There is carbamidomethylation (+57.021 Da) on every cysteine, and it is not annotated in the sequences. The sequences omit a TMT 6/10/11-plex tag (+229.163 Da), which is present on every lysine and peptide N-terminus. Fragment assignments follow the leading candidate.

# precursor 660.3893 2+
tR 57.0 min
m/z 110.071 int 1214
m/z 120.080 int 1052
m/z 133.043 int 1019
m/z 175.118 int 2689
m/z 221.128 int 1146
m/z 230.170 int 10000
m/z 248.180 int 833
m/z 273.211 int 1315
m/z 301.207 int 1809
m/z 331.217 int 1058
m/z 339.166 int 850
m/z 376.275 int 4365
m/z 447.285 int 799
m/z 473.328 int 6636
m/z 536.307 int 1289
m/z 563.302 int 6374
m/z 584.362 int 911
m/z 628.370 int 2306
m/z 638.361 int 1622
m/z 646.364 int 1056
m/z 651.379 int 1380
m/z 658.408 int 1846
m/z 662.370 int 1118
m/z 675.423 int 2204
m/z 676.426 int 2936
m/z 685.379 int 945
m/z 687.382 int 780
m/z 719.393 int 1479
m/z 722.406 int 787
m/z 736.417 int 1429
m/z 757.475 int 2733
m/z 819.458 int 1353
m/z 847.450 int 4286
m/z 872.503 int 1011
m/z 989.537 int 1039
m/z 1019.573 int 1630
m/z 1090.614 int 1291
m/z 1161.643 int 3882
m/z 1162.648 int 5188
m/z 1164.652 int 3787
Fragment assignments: y1 +K = 376.275 | y2 +P = 473.328 | y4 +GQ = 658.408 | y5 +V = 757.475 | y6 +D = 872.503 | y7 +F = 1019.573 | b1 +A = 301.207 | b3 +FD = 563.302 | b4 +V = 662.370 | b5 +G = 719.393 | b6 +Q = 847.450 | y3-NH3 = 584.362 | a1 = 273.211 | a6 = 819.458 | parent-H2O(2+) = 651.379 | imm F = 120.080 | tag ion = 230.170
Sequence: AFDVGQPK
Certainty: very strong, 99%
Mods: only the fixed ones; Elemental formula: C55[13C]8H100N12[15N]2O16; Calculated monoisotopic mass: 1318.7651 Da; Precursor mass error: -0.8 ppm; Intensity explained: 55%; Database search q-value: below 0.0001; Protein match: Insulin like growth factor 2 receptor (IGF2R, A0ABI7ZK70); Taxon: Felis catus; Precursor neutral mass: 1318.764 Da; Order not fixed by the main ion series: none

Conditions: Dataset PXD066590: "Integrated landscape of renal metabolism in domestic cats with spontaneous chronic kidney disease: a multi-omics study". Sample species: Felis catus. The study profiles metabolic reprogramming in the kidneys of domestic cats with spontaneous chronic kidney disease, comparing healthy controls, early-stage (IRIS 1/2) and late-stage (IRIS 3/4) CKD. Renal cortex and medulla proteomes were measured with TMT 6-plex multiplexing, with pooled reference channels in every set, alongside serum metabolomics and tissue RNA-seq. The sample: material: kidney cortex. The enzyme used for digestion was trypsin. Acquisition was done on Orbitrap Fusion Lumos.